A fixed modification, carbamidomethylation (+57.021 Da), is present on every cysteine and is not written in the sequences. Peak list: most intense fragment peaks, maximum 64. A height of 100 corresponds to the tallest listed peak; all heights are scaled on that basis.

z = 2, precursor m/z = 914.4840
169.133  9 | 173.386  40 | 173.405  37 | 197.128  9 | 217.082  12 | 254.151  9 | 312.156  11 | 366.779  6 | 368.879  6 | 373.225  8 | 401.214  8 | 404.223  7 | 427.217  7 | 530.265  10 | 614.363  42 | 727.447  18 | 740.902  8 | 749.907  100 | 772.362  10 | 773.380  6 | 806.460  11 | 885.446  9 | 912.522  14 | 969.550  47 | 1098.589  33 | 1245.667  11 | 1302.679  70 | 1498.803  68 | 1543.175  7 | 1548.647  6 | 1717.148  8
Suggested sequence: DTIPVGFEGGQLPLTQR [99%]
PTMs: none; Precursor mass error: +0.4 ppm; Bonds covered: 11 of 16; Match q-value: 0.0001; From protein: Large ribosomal subunit protein uL15 (rplO, A0A0D8FX62); Protein positions: 43-59; Measured neutral mass: 1826.953 Da; Order not shown by the fragments: D1-T2, G10-Q11, P13-L14, T15-R17
Annotation:
* 169.133 = int(PV-CO)
* 197.128 = int(PV)
* 217.082 = b2
* 254.151 = int(PVG)
* 312.156 = b3-H2O
* 404.223 = y3
* 427.217 = b4
* 530.265 = int(PVGFE)
* 614.363 = y5
* 727.447 = y6
* 740.902 = y14-H2O++
* 749.907 = y14++
* 912.522 = y8
* 969.550 = y9
* 1098.589 = y10
* 1245.667 = y11
* 1302.679 = y12
* 1498.803 = y14

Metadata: The sample was prepared from Ferrimicrobium acidiphilum DSM 19497. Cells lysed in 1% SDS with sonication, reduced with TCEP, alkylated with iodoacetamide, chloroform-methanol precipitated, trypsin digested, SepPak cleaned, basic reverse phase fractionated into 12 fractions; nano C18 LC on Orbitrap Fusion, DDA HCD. Sample conditions: run type: fraction series; strain: DSM 19497; material: cells; fraction: basic reverse phase fraction 10. The digest was prepared with trypsin. Peptides were fragmented with HCD and the spectra were recorded on Orbitrap Fusion.